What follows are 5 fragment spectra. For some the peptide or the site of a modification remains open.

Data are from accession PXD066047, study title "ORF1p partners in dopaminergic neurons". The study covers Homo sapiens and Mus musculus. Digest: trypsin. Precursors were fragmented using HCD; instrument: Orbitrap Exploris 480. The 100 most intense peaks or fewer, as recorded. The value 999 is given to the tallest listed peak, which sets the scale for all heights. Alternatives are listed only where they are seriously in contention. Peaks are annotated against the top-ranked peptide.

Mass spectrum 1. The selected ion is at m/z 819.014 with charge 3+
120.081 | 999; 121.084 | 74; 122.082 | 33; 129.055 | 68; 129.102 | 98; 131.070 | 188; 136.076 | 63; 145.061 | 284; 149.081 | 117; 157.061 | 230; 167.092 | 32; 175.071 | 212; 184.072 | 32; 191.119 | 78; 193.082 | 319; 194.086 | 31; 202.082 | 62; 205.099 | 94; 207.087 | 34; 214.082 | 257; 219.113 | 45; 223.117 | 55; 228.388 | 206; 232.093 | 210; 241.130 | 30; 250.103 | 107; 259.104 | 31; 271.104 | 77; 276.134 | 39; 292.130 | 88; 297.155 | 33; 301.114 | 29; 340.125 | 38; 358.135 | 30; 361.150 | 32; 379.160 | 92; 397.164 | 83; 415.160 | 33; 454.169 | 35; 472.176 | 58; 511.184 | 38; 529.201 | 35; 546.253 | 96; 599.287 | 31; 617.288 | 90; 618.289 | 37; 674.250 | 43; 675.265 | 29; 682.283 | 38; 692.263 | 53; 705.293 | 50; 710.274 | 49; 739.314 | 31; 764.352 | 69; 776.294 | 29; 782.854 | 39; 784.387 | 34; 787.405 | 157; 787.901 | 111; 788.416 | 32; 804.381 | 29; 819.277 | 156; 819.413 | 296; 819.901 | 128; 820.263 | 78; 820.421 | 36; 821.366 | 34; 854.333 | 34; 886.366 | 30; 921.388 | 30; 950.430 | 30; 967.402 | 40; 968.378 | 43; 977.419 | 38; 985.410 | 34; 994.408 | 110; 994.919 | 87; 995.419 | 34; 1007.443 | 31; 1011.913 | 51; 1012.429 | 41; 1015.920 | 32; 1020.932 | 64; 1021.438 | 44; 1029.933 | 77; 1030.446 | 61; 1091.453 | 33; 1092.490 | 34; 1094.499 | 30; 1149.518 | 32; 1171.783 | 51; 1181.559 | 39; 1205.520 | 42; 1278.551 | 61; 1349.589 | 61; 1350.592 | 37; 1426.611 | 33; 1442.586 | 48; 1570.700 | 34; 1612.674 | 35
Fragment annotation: [(120.08, "Imm-F"), (121.08, "Imm-F isotope"), (136.08, "Imm-Y"), (145.06, "int(GS)"), (175.07, "y2-H2O"), (184.07, "b3-H2O"), (191.12, "int(AF-CO)"), (193.08, "y2"), (194.09, "y2 isotope"), (202.08, "b3"), (205.10, "int(FG)"), (219.11, "int(AF)"), (232.09, "y3-H2O"), (250.10, "y3"), (259.10, "int(SGGG)"), (271.10, "b4-H2O"), (276.13, "int(AFG)"), (292.13, "int(FGS)"), (358.14, "b5-H2O"), (379.16, "y4-H2O"), (397.16, "y4"), (415.16, "b6-H2O"), (472.18, "b7-H2O"), (529.20, "b8-H2O"), (682.28, "a9"), (692.26, "b9-H2O"), (710.27, "b9"), (854.33, "b11"), (921.39, "b24-NH3 2+"), (968.38, "b13"), (985.41, "b25-H2O 2+"), (994.41, "b25 2+"), (1020.93, "b26-H2O 2+"), (1021.44, "b26-H2O 2+ isotope"), (1029.93, "b26 2+"), (1094.50, "y12-H2O"), (1181.56, "y13-H2O"), (1442.59, "b19"), (1570.70, "b20")]
What it could be:
1. GGSSSGGGYGSGGGGSSSVKGSSGEAFGSS 90%
Precursor neutral mass: 2454.020 Da; Stretches of unproven order: G1-S3, S4-Y9, G10-S11, G14-V19, G21-E25

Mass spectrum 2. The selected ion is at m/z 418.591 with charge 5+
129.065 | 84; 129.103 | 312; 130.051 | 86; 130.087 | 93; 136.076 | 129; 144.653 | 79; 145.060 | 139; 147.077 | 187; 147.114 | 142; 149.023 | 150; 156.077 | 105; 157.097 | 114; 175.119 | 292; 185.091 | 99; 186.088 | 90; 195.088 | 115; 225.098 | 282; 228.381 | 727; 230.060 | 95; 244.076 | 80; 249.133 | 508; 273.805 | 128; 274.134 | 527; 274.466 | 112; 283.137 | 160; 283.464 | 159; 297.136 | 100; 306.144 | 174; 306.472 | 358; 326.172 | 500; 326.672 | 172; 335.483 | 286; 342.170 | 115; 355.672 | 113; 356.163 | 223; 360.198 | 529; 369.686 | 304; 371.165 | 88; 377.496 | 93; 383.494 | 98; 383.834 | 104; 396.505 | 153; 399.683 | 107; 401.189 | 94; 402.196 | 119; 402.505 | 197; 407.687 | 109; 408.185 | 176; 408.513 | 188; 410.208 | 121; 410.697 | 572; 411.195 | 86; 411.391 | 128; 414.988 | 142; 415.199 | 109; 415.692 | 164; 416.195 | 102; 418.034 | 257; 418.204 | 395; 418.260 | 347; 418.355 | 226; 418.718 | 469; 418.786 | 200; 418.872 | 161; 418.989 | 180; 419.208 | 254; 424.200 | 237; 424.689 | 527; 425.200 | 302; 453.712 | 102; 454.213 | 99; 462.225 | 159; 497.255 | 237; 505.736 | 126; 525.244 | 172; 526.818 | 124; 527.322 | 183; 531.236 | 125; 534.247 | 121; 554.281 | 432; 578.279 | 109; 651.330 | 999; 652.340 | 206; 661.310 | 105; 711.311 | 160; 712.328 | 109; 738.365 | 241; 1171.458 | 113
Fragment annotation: [(145.06, "int(SG)"), (157.10, "int(SP-CO)"), (175.12, "y1"), (185.09, "int(SP)"), (186.09, "int(GQ)"), (195.09, "int(GH)"), (225.10, "b2"), (249.13, "y4 2+"), (283.46, "b8 3+"), (326.17, "y6 2+"), (326.67, "y6 2+ isotope"), (356.16, "b7 2+"), (360.20, "y3"), (369.69, "y7 2+"), (408.51, "b13 3+"), (414.99, "parent-H2O 5+"), (415.69, "b8-H2O 2+"), (416.20, "b8-H2O 2+ isotope"), (424.69, "b8 2+"), (425.20, "y8-NH3 2+"), (453.71, "y9-NH3 2+"), (454.21, "y9-NH3 2+ isotope"), (462.23, "y9 2+"), (497.26, "y4"), (505.74, "y10 2+"), (525.24, "b5"), (531.24, "b11-H2O 2+"), (534.25, "y11 2+"), (554.28, "y5"), (651.33, "y6"), (711.31, "b7"), (738.37, "y7")]
What it could be:
1. HSSGRGQ[Deamidated]HSSGSGQSPGHGQR 90%
Precursor neutral mass: 2087.919 Da; Stretches of unproven order: H1-S2, S3-R5, G6-Q7, G19-Q20

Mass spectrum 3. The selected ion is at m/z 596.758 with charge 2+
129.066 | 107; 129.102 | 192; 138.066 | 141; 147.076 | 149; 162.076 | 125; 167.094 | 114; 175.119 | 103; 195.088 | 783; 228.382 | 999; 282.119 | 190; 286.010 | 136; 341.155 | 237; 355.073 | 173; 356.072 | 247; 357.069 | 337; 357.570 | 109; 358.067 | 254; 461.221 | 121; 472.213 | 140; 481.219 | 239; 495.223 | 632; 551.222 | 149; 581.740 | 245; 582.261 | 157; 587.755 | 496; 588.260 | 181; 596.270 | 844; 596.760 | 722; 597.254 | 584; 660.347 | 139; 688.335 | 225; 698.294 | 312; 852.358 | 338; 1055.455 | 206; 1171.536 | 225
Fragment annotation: [(129.07, "y1-H2O"), (147.08, "y1"), (167.09, "a2"), (195.09, "b2"), (282.12, "b3"), (341.16, "y3"), (495.22, "y5"), (582.26, "y6"), (587.76, "parent-H2O 2+"), (588.26, "parent-H2O 2+ isotope"), (596.76, "parent 2+"), (698.29, "b8"), (852.36, "b10"), (1055.46, "y12")]
What it could be:
1. HGSGSGQSPGHGQ 99%
Precursor neutral mass: 1191.501 Da; Stretches of unproven order: G4-Q7, P9-G10, H11-G12

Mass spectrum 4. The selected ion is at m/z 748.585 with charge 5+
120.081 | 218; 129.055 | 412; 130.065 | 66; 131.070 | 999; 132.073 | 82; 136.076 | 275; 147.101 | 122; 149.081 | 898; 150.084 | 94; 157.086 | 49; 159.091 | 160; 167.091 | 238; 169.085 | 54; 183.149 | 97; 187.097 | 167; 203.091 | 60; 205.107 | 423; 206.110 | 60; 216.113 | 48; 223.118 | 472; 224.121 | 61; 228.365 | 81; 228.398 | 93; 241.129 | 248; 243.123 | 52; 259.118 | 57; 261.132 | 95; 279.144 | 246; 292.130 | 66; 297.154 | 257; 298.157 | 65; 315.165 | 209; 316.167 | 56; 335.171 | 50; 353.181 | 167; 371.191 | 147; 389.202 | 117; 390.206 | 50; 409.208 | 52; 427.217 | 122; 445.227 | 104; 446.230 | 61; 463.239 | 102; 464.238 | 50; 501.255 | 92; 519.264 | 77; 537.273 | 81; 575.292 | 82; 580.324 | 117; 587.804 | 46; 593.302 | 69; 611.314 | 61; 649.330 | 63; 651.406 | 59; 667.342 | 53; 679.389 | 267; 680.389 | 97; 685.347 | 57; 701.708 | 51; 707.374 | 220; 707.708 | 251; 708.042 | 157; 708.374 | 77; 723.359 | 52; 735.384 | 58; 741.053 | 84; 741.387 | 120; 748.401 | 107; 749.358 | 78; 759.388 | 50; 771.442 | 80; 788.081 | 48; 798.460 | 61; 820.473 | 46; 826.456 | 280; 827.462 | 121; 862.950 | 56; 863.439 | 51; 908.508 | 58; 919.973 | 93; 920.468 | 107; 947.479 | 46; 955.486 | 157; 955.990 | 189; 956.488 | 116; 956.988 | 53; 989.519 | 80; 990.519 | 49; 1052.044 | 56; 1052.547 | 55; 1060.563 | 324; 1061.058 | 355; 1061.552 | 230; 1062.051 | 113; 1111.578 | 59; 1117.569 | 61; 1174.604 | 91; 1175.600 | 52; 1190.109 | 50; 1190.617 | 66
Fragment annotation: -
What it could be: no confident match
Precursor neutral mass: 3737.889 Da

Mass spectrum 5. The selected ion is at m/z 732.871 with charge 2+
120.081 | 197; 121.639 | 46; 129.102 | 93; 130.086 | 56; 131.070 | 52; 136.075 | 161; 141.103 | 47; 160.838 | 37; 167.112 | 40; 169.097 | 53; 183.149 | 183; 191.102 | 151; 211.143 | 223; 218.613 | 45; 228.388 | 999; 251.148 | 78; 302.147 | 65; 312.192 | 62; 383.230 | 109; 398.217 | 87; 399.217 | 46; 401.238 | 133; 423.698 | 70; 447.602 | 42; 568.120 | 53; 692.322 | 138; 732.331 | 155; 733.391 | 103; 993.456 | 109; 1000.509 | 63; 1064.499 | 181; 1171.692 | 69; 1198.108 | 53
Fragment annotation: [(120.08, "Imm-F"), (191.10, "y2"), (251.15, "b2"), (302.15, "int(PGF)"), (312.19, "int(PLT)"), (383.23, "y4-H2O"), (398.22, "b3"), (399.22, "b3 isotope"), (401.24, "y4"), (423.70, "b7 2+"), (692.32, "b5"), (993.46, "b8"), (1064.50, "b9")]
What it could be:
1. LHFFM[Oxidation]PGFAPLTA 99%
Precursor neutral mass: 1463.727 Da; Stretches of unproven order: L1-H2, F4-M5, P6-G7, P10-L11, T12-A13